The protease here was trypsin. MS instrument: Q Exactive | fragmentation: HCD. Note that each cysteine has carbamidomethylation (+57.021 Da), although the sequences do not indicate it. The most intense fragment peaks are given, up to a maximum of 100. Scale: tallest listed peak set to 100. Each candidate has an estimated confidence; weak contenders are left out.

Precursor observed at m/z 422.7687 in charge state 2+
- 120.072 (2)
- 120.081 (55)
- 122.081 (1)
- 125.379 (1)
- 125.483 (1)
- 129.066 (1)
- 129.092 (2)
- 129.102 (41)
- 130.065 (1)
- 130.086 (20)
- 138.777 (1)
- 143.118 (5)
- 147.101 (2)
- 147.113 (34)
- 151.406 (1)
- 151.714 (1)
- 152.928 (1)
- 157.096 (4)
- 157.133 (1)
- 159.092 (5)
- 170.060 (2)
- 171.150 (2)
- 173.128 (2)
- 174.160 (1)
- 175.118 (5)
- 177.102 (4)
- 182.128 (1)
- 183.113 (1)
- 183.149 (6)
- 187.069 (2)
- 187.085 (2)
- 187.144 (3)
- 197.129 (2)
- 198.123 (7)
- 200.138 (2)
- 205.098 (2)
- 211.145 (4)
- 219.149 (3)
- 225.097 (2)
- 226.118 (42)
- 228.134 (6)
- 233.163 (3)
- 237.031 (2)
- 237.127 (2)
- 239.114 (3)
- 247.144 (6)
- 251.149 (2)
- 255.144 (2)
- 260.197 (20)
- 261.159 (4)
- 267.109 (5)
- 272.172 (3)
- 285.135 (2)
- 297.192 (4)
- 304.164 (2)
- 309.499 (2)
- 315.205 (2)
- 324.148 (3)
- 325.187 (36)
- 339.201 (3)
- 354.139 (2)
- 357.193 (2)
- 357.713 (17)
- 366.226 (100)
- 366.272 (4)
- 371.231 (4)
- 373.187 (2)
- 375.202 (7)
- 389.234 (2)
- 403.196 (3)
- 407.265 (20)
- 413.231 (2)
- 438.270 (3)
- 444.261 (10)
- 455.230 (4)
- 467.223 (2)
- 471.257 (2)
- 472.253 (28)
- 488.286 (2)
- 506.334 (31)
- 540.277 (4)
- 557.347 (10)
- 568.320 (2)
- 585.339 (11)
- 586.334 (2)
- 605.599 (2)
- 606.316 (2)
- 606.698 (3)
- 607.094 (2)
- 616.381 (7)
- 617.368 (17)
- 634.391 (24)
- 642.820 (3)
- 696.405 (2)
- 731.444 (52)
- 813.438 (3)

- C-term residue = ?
  Lysine, symbol K.

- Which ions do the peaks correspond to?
  147.113 is y1 +K, 260.197 is y2 +L, 407.265 is y3 +F, 506.334 is y4 +V, 634.391 is y5 +Q, 731.444 is y6 +P, 366.226 is y6 2+, 211.145 is b2 +IP, 339.201 is b3 +Q, 438.270 is b4 +V, 585.339 is b5 +F, 129.102 is y1-H2O, 130.086 is y1-NH3, 617.368 is y5-NH3, 357.713 is y6-NH3 2+, 183.149 is a2, 557.347 is a5, 198.123 is int PQ-CO, 200.138 is int QV-CO, 219.149 is int VF-CO, 226.118 is int PQ, 228.134 is int QV, 233.163 is int FL-CO, 247.144 is int VF, 261.159 is int FL, 325.187 is int PQV, 375.202 is int QVF, 472.253 is int PQVF, 488.286 is int QVFL, 120.081 is Imm-F

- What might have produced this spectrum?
  IPQVFLK [high]